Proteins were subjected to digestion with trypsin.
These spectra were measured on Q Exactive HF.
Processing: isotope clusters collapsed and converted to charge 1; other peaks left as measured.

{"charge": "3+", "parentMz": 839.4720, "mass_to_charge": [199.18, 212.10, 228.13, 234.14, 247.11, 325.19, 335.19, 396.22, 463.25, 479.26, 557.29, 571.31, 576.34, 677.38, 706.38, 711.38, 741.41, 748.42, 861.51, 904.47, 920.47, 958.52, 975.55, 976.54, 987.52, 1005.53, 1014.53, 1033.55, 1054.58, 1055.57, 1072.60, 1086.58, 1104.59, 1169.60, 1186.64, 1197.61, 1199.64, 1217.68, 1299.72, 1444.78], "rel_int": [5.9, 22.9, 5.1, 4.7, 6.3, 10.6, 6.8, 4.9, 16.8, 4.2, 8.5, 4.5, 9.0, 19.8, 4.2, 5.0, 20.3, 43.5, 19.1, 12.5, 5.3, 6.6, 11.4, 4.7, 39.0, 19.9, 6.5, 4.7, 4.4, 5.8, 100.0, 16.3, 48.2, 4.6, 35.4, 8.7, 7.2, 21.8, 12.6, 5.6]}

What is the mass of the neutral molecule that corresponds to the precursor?
The m/z less the proton mass (1.00728), all multiplied by 3, is 2515.394 Da.

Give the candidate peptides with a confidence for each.
ALKEEGIYTVLINPNIATIQTSK (secure, 99%)

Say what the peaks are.
212.10,internal NP
228.13,internal IN
234.14,y2
325.19,internal INP
335.19,y3
396.22,internal PNIA
463.25,y4
571.31,b5
576.34,y5
677.38,y6
741.41,b7
748.42,y7
861.51,y8
904.47,b8
958.52,y9-NH3
975.55,y9
987.52,b9-H2O
1005.53,b9
1054.58,y10-H2O
1055.57,y10-NH3
1072.60,y10
1086.58,b10-H2O
1104.59,b10
1169.60,y11-NH3
1186.64,y11
1217.68,b11
1299.72,y12

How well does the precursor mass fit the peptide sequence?
Error in ppm: +1.8 (calculated m/z 839.4705).

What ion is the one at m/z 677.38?
m/z 677.38: y6, the last 6 residues (TIQTSK), charge 1+.